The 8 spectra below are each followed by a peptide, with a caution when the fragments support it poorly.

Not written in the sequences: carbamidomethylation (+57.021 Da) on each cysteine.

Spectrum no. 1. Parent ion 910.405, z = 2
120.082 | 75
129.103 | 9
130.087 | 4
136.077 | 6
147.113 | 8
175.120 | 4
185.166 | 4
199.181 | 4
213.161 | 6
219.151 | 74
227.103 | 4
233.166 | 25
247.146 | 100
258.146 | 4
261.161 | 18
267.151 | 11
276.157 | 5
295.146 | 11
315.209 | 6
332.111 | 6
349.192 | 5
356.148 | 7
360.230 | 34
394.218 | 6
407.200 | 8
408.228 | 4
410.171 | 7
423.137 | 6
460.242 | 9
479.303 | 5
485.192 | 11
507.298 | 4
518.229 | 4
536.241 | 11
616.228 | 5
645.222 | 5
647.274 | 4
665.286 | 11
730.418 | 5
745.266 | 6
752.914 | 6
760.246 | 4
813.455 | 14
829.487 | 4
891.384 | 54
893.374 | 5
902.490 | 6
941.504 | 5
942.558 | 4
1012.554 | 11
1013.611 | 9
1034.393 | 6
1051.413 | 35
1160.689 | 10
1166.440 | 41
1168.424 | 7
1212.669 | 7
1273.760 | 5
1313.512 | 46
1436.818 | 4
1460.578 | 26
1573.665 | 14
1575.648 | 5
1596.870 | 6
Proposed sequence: FVLFFDCPEEEMEK
Probability: 0.99
Chemical formula: C83H118N16O26S2
Measured neutral mass: 1818.795 Da
Peak annotations: b(2) (247.146), Imm-F (120.082), a(2) (219.151), y(7) (891.384), y(10) (1313.512), y(9) (1166.440), y(8) (1051.413), b(3) (360.230), y(11) (1460.578), LF-CO internal (233.166), LF internal (261.161), y(12) (1573.665), y(4) (536.241), y(5) (665.286), FF internal (295.146), PEEE internal (485.192), FF-CO internal (267.151), y(1)-H2O (129.103), y(1) (147.113), y(3) (407.200), PEE internal (356.148), FFD internal (410.171), FDC internal (423.137), y(8)-NH3 (1034.393), VL internal (213.161), y(2) (276.157), PEEEM internal (616.228), a(4) (479.303), b(4) (507.298), LFF internal (408.228), y(2)-H2O (258.146), y(4)-H2O (518.229), y(5)-H2O (647.274), VL-CO internal (185.166), y(1)-NH3 (130.087), PE internal (227.103)

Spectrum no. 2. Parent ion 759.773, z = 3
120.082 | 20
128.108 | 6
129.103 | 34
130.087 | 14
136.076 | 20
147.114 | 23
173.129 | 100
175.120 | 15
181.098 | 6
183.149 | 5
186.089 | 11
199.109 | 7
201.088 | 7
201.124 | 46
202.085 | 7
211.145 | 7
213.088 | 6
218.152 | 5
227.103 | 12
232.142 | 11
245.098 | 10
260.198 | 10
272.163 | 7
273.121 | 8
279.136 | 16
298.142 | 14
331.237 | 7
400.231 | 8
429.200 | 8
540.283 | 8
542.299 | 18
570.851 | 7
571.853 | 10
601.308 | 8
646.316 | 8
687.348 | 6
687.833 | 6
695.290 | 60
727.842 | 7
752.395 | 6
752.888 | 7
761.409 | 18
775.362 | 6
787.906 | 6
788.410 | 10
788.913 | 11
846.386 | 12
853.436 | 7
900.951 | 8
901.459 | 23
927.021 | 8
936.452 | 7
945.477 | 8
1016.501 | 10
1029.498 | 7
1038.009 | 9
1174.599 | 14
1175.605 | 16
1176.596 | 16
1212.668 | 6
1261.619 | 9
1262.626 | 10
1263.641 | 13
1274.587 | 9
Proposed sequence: IPSKPISQTIVEASLQGKPQR
Probability: 0.60
Measured neutral mass: 2276.297 Da
Peak annotations: y(1) (175.120), y(3) (400.231), b(2) (211.145), y(11) (1212.668), a(2) (183.149)

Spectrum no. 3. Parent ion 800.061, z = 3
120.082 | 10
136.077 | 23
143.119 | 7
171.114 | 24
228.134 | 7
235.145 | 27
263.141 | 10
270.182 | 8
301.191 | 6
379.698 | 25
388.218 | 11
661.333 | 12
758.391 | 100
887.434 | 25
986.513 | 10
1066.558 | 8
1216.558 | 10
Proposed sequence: VYSSYLELNLDDVEPCISGPK
Probability: 0.90
Chemical formula: C106H164N24O37S
Measured neutral mass: 2397.161 Da
Peak annotations: y(7) (758.391), a(2) (235.145), y(7)++ (379.698), y(8) (887.434), Imm-Y (136.077), y(6) (661.333), y(4) (388.218), y(11) (1216.558), y(9) (986.513), b(2) (263.141), LN internal (228.134), y(3) (301.191)

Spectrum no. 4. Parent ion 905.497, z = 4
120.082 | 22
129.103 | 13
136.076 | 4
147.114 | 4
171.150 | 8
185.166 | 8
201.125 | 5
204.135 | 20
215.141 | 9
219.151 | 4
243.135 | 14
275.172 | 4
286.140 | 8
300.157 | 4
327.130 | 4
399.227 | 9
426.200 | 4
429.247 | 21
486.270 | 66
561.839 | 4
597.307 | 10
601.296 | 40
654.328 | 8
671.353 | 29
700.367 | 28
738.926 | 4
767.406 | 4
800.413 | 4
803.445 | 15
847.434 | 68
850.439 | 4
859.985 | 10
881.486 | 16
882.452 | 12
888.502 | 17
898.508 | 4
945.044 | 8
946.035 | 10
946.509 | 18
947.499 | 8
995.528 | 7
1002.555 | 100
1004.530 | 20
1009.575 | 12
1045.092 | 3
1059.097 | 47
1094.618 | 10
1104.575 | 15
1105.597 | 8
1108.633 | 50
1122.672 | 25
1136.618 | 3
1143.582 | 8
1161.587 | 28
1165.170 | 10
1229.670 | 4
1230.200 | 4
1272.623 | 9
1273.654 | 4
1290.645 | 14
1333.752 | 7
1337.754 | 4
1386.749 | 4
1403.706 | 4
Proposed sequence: VVSNRDPLKLPWAELGIDIVIEGTGVFVDGPGAGK
Probability: 0.99
Chemical formula: C165H264N42O49
Measured neutral mass: 3617.959 Da
Peak annotations: b(18)++ (1002.555), y(9) (847.434), y(6) (486.270), b(20)++ (1108.633), b(19)++ (1059.097), y(7) (601.296), b(6) (671.353), y(8) (700.367), y(13) (1161.587), b(10) (1122.672), Imm-F (120.082), y(5) (429.247), y(2) (204.135), y(10) (946.509), b(16)++ (888.502), b(8) (881.486), b(14)++ (803.445), y(12) (1104.575), y(14) (1290.645), EL internal (243.135), y(1)-H2O (129.103), b(9) (1009.575), b(15)++ (859.985), b(21)++ (1165.170), PWAEL internal (597.307), y(14)-H2O (1272.623), LGID internal (399.227), EL-CO internal (215.141), y(13)-H2O (1143.582), a(2) (171.150), GID internal (286.140), b(6)-NH3 (654.328), b(17)++ (945.044), b(10)++ (561.839), ELG internal (300.157), y(15) (1403.706), y(3) (275.172), y(1) (147.114), DGPG internal (327.130), b(13)++ (738.926), b(26)++ (1386.749)

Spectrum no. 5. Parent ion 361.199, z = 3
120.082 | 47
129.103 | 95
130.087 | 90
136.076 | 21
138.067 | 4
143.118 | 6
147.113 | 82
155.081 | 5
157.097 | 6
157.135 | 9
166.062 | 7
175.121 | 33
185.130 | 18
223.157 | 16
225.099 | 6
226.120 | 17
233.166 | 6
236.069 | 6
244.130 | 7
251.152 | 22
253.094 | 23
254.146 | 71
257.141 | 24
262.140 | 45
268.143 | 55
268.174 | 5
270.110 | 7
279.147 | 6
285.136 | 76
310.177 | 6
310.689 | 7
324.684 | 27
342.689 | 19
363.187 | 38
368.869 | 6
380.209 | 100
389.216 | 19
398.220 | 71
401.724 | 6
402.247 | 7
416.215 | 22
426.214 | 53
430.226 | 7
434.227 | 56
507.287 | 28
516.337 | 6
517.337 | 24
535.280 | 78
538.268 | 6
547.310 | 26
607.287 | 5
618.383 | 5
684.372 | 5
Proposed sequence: HFLHLATDK
Probability: 0.99
Chemical formula: C50H76N14O13
Measured neutral mass: 1080.575 Da
Peak annotations: b(3)-H2O (380.209), y(1)-H2O (129.103), y(1)-NH3 (130.087), y(1) (147.113), b(4) (535.280), b(2) (285.136), b(3) (398.220), y(4) (434.227), b(4)++ (268.143), Imm-F (120.082), y(2) (262.140), y(3) (363.187), a(4) (507.287), b(5)++ (324.684), y(5) (547.310), a(2) (257.141), y(4)-H2O (416.215), LH internal (251.152), y(6)++ (342.689), LA internal (185.130), LH-CO internal (223.157), LA-CO internal (157.135), y(2)-H2O (244.130), b(7)-H2O++ (401.724), y(6) (684.372)

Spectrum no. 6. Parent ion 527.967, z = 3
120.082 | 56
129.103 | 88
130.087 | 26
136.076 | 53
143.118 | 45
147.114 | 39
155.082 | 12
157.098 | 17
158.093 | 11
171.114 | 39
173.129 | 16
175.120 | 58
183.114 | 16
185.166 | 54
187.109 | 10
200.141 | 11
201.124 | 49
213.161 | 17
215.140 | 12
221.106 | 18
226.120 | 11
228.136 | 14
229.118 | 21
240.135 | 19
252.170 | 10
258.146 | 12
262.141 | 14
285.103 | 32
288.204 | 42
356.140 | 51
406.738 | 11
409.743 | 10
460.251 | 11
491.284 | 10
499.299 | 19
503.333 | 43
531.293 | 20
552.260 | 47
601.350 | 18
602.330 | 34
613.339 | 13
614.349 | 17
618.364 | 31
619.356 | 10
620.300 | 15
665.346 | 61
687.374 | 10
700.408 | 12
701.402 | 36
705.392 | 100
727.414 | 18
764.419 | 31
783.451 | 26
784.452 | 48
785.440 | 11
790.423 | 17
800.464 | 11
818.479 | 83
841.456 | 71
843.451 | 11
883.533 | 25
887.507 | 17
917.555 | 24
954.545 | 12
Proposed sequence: M[Oxidation]HAPVLVLSDSLKR
Probability: 0.99
Chemical formula: C69H120N20O20S
Measured neutral mass: 1580.879 Da
Peak annotations: y(6) (705.392), y(7) (818.479), b(6) (665.346), y(1) (175.120), b(3) (356.140), b(5) (552.260), y(4) (503.333), b(2) (285.103), y(5) (618.364), b(7) (764.419), y(8) (917.555), b(2)-CH4SO (221.106), b(6)-CH4SO (601.350), y(3)-NH3++ (200.141), y(1)-NH3 (158.093), y(7)-H2O (800.464), y(4)++ (252.170), y(7)++ (409.743)

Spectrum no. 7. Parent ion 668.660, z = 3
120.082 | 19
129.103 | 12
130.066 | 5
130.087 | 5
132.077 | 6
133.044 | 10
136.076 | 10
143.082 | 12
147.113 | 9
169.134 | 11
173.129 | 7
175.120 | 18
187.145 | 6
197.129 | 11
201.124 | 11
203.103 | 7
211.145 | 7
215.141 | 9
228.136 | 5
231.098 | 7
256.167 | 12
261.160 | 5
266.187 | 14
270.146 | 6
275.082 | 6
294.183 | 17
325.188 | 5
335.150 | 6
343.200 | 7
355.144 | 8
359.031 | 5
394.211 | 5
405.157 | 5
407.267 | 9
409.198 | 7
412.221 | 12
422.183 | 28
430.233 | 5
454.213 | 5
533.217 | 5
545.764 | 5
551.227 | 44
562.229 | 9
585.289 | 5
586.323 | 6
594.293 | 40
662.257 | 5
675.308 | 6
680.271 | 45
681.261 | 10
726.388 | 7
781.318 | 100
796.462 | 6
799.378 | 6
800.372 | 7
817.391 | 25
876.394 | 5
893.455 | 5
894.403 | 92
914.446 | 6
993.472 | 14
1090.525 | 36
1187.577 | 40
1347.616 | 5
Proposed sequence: AAISSLNCPPVITEESCR
Probability: 0.99
Chemical formula: C82H138N24O30S2
Organism: Arabidopsis thaliana
Measured neutral mass: 2002.958 Da
Peak annotations: y(6) (781.318), y(7) (894.403), y(5) (680.271), y(4) (551.227), y(10)++ (594.293), y(10) (1187.577), y(9) (1090.525), y(3) (422.183), b(8) (817.391), y(1) (175.120), PPV internal (294.183), y(8) (993.472), b(3) (256.167), b(5)-H2O (412.221), b(2) (143.082), PV-CO internal (169.134), IS internal (201.124), PV internal (197.129), Imm-C(cam) (133.044), PPVI internal (407.267), IT internal (215.141), CPP internal (355.144), IS-CO internal (173.129), TE internal (231.098), b(4) (343.200), b(8)-NH3 (800.372), TE-CO internal (203.103), y(2) (335.150), IT-CO internal (187.145), NC internal (275.082), b(8)-H2O (799.378), b(9) (914.446), b(5) (430.233), y(7)-H2O (876.394), b(4)-H2O (325.188), LN internal (228.136), y(9)++ (545.764), y(11) (1347.616), y(5)-H2O (662.257), y(4)-H2O (533.217), y(10)-H2O++ (585.289), y(3)-NH3 (405.157), CPPV internal (454.213)

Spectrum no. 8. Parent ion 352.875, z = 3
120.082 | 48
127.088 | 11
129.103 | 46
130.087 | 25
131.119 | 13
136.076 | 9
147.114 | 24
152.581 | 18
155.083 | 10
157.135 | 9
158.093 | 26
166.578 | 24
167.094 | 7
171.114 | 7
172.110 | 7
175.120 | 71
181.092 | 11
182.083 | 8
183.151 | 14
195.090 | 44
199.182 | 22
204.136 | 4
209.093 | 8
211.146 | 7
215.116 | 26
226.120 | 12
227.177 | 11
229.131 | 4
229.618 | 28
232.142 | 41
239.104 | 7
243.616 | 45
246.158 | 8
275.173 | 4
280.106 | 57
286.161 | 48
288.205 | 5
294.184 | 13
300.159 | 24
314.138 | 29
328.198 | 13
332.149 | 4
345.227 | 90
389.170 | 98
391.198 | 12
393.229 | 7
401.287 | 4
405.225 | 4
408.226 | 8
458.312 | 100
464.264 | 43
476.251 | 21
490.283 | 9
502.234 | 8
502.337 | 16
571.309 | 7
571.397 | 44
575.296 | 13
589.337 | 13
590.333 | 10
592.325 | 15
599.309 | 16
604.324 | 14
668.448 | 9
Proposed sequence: HGHGPLLLGR
Probability: 0.99
Chemical formula: C47H77N17O11
Measured neutral mass: 1055.603 Da
Peak annotations: y(4) (458.312), b(4) (389.170), y(3) (345.227), y(1) (175.120), b(5)++ (243.616), y(5) (571.397), b(2) (195.090), y(2) (232.142), b(3)-H2O (314.138), y(2)-NH3 (215.116), y(1)-NH3 (158.093), b(6)++ (300.159), b(3)++ (166.578), LL-CO internal (199.182), b(6) (599.309), PL-CO internal (183.151), y(3)-NH3 (328.198), GP-CO internal (127.088), LL internal (227.177), GP internal (155.083), y(6) (668.448), PL internal (211.146), LG internal (171.114), a(2) (167.094), b(3) (332.149), HGPL internal (405.225)

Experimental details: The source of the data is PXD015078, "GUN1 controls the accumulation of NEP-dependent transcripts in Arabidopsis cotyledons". Organism: Arabidopsis thaliana. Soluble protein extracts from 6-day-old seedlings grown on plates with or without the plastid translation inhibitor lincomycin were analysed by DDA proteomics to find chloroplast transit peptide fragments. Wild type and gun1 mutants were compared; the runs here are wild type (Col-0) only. Cleaved with trypsin. Which instrument? Q Exactive.